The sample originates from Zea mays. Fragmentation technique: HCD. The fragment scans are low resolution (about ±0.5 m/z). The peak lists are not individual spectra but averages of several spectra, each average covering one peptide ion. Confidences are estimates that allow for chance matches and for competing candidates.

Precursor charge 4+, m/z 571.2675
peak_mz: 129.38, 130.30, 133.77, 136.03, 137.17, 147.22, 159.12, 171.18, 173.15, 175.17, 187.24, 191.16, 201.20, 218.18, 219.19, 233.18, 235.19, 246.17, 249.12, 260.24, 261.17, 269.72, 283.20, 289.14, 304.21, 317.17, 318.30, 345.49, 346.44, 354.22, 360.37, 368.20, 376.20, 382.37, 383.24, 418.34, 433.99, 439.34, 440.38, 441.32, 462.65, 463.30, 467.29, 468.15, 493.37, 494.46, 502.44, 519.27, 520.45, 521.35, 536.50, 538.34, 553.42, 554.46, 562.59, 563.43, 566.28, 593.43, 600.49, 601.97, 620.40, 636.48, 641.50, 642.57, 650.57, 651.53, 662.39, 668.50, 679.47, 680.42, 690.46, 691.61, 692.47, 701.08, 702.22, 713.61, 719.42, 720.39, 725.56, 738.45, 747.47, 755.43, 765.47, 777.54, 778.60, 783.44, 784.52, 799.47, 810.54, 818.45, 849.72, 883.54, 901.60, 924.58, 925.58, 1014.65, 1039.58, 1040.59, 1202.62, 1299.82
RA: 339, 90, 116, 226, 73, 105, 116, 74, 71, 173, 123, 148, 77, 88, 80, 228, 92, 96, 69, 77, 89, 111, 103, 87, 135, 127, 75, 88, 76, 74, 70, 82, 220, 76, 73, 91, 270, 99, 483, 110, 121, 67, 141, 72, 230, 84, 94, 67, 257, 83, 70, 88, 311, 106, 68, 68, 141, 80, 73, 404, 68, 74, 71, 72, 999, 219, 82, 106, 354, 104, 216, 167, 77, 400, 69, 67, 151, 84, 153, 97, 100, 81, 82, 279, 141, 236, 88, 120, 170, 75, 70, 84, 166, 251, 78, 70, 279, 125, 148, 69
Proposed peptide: VGM(ox)YVC(cam)GVTPYDFSHIGHAR, almost certain
Mods: oxidation on M3 and carbamidomethylation on C6; Chemical formula: C101H148N28O29S2; Theoretical neutral mass: 2281.0408 Da; Matched intensity: 48%; Bond coverage: 15 of 19
Assignments: 175.17: y1, 246.17: y2, 440.38: y4, 553.42: y5, 690.46: y6, 777.54: y7, 924.58: y8, 1039.58: y9, 520.45: y9²⁺, 1202.62: y10, 601.97: y10²⁺, 1299.82: y11, 650.57: y11²⁺, 701.08: y12²⁺, 304.21: b3, 467.29: b4, 566.28: b5, 783.44: b7, 641.50: y11-H2O²⁺, 765.47: b7-H2O, 129.38: a2, 439.34: a4, 538.34: a5, 755.43: a7, 136.03: Imm-Y, 441.32: y4 isotope, 554.46: y5 isotope, 778.60: y7 isotope, 784.52: b7 isotope, 925.58: y8 isotope, 1040.59: y9 isotope